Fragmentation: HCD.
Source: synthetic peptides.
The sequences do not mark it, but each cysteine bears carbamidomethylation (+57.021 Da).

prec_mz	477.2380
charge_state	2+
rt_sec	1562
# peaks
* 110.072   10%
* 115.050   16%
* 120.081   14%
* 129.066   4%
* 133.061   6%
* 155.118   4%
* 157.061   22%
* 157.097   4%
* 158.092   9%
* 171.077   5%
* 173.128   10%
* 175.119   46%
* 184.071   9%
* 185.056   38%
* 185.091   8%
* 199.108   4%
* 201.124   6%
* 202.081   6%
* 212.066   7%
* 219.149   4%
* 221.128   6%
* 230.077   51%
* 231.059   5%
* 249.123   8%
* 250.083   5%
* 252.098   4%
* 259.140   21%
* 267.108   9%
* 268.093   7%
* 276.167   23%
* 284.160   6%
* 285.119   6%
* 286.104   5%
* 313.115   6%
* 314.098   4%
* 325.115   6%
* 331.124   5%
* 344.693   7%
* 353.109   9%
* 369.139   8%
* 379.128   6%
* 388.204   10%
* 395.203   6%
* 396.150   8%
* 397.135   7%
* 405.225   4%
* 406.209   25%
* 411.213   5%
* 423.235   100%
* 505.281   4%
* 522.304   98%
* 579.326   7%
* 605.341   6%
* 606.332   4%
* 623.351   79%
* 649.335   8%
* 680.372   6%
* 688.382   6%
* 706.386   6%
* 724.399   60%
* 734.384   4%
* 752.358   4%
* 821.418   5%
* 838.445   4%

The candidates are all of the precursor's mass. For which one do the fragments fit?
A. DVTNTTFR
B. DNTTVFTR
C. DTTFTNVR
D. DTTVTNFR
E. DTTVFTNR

Pick B, DNTTVFTR. Matched fragment ions of the b and y series: 3 for A, 9 for B, 2 for C, 2 for D and 2 for E.

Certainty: 99%
Ions assigned:
ion	m/z
y3	423.235
y4	522.304
y5	623.351
y6	724.399
b2	230.077
y1	175.119
y3-NH3	406.209
y2	276.167
y2-NH3	259.140
imm(F)	120.081
int. TV-CO	173.128
y1-NH3	158.092
int. FT	249.123
b2-H2O	212.066
y5-H2O	605.341
int. TV	201.124
y6-H2O	706.386
a2	202.081
b3-H2O	313.115
int. FT-CO	221.128
b3	331.124
y7-NH3	821.418
y7-NH3^2+	411.213
y7	838.445
y4-NH3	505.281
b3-NH3	314.098
y3-H2O	405.225